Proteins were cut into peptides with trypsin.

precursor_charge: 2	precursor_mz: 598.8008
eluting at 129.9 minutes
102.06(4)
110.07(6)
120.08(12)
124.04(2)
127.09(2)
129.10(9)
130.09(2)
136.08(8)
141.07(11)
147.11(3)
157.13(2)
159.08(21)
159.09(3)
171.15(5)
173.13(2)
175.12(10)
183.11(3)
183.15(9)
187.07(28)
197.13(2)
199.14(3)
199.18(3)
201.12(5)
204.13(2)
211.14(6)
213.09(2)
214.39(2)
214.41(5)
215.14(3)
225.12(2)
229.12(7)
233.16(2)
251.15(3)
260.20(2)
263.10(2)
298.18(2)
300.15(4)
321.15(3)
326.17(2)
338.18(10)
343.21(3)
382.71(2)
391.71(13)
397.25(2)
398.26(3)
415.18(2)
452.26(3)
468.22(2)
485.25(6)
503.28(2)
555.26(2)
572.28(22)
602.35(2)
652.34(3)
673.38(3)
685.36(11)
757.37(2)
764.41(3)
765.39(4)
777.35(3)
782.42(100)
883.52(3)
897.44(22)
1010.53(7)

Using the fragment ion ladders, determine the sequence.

At charge 2+, a precursor m/z of 598.8008 gives a neutral mass of 1195.587 Da.

y ions: C-terminus first, starting mass water plus a proton (19.018):
y1 175.12: +156.10 = R
y2 338.18: +163.06 = Y
y3 485.25: +147.07 = F
y4 572.28: +87.03 = S
y5 685.36: +113.08 = L/I
y6 782.42: +97.06 = P
y7 897.44: +115.02 = D
y8 1010.53: +113.09 = L/I
From: last y ion; to: whole peptide (MH+); difference: 186.06 = a gap that fits W, or A + D, or E + G (order open)

Reading the b ions from the N-terminus, with a proton (1.007) as the start:
b 187.07: +186.06 = a gap that fits W, or A + D, or E + G (order open)
b 300.15: +113.08 = L/I
b 415.18: +115.03 = D

Combined: (186.06 Da)LDPLSFYR. These steps give only the mass of each gap. I and L are not distinguished.

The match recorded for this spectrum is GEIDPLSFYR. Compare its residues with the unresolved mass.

186.06: GE, 186.064 by calculation
Whole peptide: calculated 1195.587 Da, measured 1195.587.

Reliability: 0.99
Marked peaks: 102.06: E immonium, 120.08: F immonium, 136.08: Y immonium, 159.08: a2, 173.13: internal LS-CO, 175.12: y1, 183.11: internal LS-H2O, 183.15: internal PL-CO, 187.07: b2, 201.12: internal LS, 211.14: internal PL, 213.09: internal DP, 229.12: internal ID, 298.18: internal PLS, 300.15: b3, 321.15: y2-NH3, 326.17: internal IDP, 338.18: y2, 382.71: y6-H2O^2, 391.71: y6^2, 415.18: b4, 468.22: y3-NH3, 485.25: y3, 555.26: y4-NH3, 572.28: y4, 685.36: y5, 764.41: y6-H2O, 765.39: y6-NH3, 782.42: y6, 897.44: y7, 1010.53: y8